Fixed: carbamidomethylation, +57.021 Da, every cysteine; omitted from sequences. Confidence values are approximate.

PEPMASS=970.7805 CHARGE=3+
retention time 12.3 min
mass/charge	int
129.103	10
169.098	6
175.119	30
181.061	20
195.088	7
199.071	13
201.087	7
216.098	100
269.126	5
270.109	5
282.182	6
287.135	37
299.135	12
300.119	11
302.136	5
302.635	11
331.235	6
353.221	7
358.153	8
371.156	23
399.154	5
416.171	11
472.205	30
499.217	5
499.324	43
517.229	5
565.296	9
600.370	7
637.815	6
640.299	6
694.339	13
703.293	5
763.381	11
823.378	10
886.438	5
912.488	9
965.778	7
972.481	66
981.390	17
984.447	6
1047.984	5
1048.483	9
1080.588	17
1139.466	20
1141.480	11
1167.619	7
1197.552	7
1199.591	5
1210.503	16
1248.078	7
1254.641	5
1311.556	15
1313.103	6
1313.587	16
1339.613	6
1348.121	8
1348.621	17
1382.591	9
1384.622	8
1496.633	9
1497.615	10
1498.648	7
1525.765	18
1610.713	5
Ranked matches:
- SQAETGEIKGHYLNATAGTCE(-h2o)EM(ox)MKR	speculative, 30%
- SQAETGEIKGHYLNATAGTCEE(-h2o)M(ox)MKR	speculative, 30%
- SQAETGEIKGHYLNATAGTCE(-h2o)EMM(ox)KR	speculative, 20%
The doubt is over which residue is modified.
Precursor neutral mass: 2909.320 Da
Ion assignments under the best match: y1 (175.119), y7 (981.390), y9 (1139.466), y10 (1210.503), y11 (1311.556), y12 (1382.591), y13 (1496.633), y18 2+ (1047.984), y21 2+ (1197.552), y22 2+ (1248.078), y24 2+ (1348.121), b2 (216.098), b3 (287.135), b5 (517.229), b7 (703.293), b17 2+ (886.438), y24-NH3 2+ (1339.613), b2-NH3 (199.071), b3-H2O (269.126), b3-NH3 (270.109), b4-NH3 (399.154), b5-H2O (499.217), GH internal (195.088), AE internal (201.087), AET internal (302.136), GHY internal (358.153), y18 2+ isotope (1048.483), y24 2+ isotope (1348.621)

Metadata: Sample species: Brachypodium distachyon. The study looks for proteins that interact with the Brachypodium distachyon Regulator of Stress and Flowering protein (BdRFS) in healthy leaf tissue. An N-terminally His-SUMO-tagged BdRFS, truncated by its first 45 residues to make it soluble, was used as bait for co-immunoprecipitation, and the eluted proteins were identified by LC-MS/MS. Experimental condition: material: leaf; health: healthy; extract: co-immunoprecipitation eluate, in-gel trypsin digest. Digestion of the proteins employed trypsin. Fragmentation was carried out by HCD, with Q Exactive HF as the instrument.